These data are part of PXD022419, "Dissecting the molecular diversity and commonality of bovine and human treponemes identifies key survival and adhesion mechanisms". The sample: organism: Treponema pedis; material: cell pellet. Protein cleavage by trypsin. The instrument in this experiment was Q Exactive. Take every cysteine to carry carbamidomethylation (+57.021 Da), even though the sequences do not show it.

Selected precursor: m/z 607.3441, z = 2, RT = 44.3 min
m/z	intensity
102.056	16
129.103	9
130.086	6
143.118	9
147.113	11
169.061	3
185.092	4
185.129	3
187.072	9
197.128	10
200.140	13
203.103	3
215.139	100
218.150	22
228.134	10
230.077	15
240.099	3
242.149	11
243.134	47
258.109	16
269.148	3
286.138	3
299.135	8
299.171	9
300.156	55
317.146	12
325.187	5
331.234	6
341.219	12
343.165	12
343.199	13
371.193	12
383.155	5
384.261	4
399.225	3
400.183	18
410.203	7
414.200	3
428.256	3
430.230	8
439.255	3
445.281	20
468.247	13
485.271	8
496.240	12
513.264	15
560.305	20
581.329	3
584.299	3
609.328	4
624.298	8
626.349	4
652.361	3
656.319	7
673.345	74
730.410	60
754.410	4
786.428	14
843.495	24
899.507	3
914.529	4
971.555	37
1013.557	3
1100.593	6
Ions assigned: 147.113: y1; 218.150: y2; 331.234: y3; 445.281: y4; 560.305: y5; 730.410: y7; 843.495: y8; 914.529: y9; 971.555: y10; 1100.593: y11; 243.134: b2; 300.156: b3; 371.193: b4; 129.103: y1-H2O; 130.086: y1-NH3; 200.140: y2-H2O; 428.256: y4-NH3; 215.139: a2; 343.199: a4; 169.061: internal EG-H2O; 185.129: internal AL; 187.072: internal EG; 228.134: internal NI; 230.077: internal DN; 240.099: internal EGA-H2O; 242.149: internal GAL; 258.109: internal EGA; 286.138: internal GID; 299.171: internal NIA; 399.225: internal LGID; 400.183: internal GIDN; 414.200: internal DNIA; 102.056: immonium E
Hits: {"LEGALGIDNIAK": "99%"}
Modifications: none | Chemical formula: C53H92N14O18 | Theoretical neutral mass: 1212.6714 Da | Bonds covered: 10 of 11 | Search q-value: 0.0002
Probable co-eluting peptide: TTNLLPAICGR (2+), giving 203.103: b2; 317.146: b3; 430.230: b4; 673.345: y6; 786.428: y7; 1013.557: y9